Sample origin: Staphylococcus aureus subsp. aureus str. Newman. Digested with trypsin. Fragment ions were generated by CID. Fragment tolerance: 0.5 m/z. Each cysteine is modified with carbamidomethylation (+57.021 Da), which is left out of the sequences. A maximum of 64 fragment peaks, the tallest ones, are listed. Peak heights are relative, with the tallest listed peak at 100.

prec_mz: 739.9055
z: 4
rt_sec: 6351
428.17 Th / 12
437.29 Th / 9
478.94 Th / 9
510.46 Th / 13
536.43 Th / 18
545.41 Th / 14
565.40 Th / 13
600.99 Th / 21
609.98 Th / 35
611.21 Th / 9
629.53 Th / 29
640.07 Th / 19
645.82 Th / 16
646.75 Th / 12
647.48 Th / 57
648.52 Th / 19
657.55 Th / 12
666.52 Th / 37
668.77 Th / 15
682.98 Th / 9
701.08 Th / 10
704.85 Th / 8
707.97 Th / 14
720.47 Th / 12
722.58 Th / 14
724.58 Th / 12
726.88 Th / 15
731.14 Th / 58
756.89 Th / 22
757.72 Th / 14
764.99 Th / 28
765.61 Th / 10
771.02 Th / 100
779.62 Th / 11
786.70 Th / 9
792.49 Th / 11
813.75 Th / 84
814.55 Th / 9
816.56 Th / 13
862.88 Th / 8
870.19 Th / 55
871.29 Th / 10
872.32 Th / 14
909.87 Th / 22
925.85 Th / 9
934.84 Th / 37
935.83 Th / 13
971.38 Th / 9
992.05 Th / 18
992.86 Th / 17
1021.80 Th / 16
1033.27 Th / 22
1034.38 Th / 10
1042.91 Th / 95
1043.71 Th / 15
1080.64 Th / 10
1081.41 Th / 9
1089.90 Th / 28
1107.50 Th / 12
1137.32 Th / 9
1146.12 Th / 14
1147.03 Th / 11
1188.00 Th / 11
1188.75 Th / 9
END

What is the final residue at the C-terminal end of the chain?
K, lysine.

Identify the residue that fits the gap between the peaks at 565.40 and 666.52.
The residue mass of threonine (T) is 101.05, which matches the gap of 101.12.

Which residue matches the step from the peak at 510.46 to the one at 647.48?
Taking the difference yields 137.02, in agreement with histidine (H), residue mass 137.06.

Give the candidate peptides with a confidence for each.
1) ETIR[+10.0083]HPETDEIIIR[+10.0083]PDELITPEIAK[+8.0142] (confidence 99%)

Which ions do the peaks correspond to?
b4 510.46, b9++ 545.41, y5 565.40, b10++ 609.98, b5-H2O 629.53, b5 647.48, b5 isotope 648.52, y6 666.52, y7 or b13++ 779.62, y14++ 813.75, b14++ 862.88, y15++ 870.19, y16++ 934.84, y9 1021.80, b17++ 1033.27, y18++ 1042.91, b18++ 1089.90, y19++ 1107.50

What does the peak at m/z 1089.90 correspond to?
m/z 1089.90: b18++, the first 18 residues (ETIRHPETDEIIIRPDEL), charge 2+.

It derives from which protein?
DNA-directed RNA polymerase subunit beta' (rpoC, P0C1T4), residues 854 to 878; it is shared, with other genes numbering 1.